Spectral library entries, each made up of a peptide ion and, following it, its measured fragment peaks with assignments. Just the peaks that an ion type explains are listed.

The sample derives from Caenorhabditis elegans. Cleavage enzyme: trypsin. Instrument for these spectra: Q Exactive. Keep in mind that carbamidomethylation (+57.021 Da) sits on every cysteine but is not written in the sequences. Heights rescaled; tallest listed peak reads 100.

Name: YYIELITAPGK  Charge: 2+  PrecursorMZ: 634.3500
129.102:12 y1-18
136.076:100 imm Y
204.134:12 y2
228.134:10 y5-18^2+
243.134:17 int IE
299.139:90 a2
327.134:48 b2
356.217:6 int IEL
372.223:16 y4
406.196:7 int YIE
440.215:3 b3
473.274:22 y5
569.258:4 b4
586.356:16 y6
699.441:19 y7
828.482:25 y8
941.561:29 y9
1104.609:3 y10
P(correct): 99%